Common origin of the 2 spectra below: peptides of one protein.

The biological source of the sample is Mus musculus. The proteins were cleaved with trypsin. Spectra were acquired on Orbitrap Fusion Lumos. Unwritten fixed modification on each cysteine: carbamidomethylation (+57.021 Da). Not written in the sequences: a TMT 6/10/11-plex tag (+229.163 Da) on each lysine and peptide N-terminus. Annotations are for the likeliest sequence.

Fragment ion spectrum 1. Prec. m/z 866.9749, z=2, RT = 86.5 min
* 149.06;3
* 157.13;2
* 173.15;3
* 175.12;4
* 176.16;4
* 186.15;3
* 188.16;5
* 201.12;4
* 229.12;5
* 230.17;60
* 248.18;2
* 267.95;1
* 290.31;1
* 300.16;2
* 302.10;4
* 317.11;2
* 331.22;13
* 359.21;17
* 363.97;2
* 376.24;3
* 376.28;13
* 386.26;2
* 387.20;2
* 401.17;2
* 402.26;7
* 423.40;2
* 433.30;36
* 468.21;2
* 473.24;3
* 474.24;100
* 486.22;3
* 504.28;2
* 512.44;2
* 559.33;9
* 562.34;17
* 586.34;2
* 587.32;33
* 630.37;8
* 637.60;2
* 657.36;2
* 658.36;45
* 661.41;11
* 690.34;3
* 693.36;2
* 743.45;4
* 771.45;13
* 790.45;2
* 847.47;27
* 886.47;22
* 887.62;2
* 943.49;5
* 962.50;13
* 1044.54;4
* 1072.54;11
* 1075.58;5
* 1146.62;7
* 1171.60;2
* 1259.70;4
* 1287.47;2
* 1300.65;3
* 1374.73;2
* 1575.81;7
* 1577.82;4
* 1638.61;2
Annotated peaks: 201.12 [int(DI-CO)]; 229.12 [int(DI)]; 230.17 [tag ion]; 300.16 [int(DIA)]; 302.10 [int(N[+0.9840]GE)]; 331.22 [a1]; 359.21 [b1]; 376.28 [y1]; 401.17 [int(N[+0.9840]GEV)]; 433.30 [y2]; 473.24 [y7-NH3++]; 474.24 [b2]; 559.33 [a3]; 562.34 [y3]; 587.32 [b3]; 630.37 [a4]; 658.36 [b4]; 661.41 [y4]; 743.45 [a5]; 771.45 [b5]; 790.45 [y5]; 847.47 [y6]; 886.47 [b6]; 943.49 [b7]; 962.50 [y7]; 1044.54 [a8]; 1072.54 [b8]; 1075.58 [y8]; 1146.62 [y9]; 1171.60 [b9]; 1259.70 [y10]; 1300.65 [b10]; 1374.73 [y11]
Match: EDIAIN[+0.9840]GEVEGK
Est. probability: 0.99

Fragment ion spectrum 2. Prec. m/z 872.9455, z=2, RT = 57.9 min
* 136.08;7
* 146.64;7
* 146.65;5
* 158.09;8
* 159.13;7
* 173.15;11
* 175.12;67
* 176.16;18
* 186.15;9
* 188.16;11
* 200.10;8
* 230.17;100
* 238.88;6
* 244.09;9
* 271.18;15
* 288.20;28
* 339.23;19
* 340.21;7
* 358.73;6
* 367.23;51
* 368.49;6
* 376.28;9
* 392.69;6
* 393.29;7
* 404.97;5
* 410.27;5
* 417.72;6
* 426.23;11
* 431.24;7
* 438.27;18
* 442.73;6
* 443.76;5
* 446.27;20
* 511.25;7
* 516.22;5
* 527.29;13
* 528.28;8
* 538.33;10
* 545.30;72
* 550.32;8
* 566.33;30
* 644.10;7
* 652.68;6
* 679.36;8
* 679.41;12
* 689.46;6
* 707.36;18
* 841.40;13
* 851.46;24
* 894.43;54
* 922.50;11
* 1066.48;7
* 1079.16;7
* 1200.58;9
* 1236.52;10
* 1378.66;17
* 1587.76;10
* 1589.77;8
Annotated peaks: 136.08 [immonium Y]; 158.09 [y1-NH3]; 175.12 [y1]; 200.10 [int(AQ)]; 230.17 [tag ion]; 244.09 [int(DQ)]; 271.18 [y2-NH3]; 288.20 [y2]; 339.23 [a1]; 367.23 [b1]; 410.27 [a2]; 417.72 [b6-NH3++]; 426.23 [b6++]; 438.27 [b2]; 527.29 [y4-H2O]; 528.28 [y4-NH3]; 538.33 [a3]; 545.30 [y4]; 566.33 [b3]; 679.41 [b4]; 851.46 [b6]; 894.43 [y7]; 922.50 [b7]; 1066.48 [y9]; 1200.58 [b9]; 1378.66 [y12]
Match: HAQLGDAYDQEIR
Est. probability: 0.99

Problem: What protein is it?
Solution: Neurofilament medium polypeptide (Nefm, P08553).

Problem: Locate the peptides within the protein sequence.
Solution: HAQLGDAYDQEIR (141-153), EDIAINGEVEGK (730-741).

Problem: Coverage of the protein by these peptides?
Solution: They account for 25 of the protein's 848 residues (3%).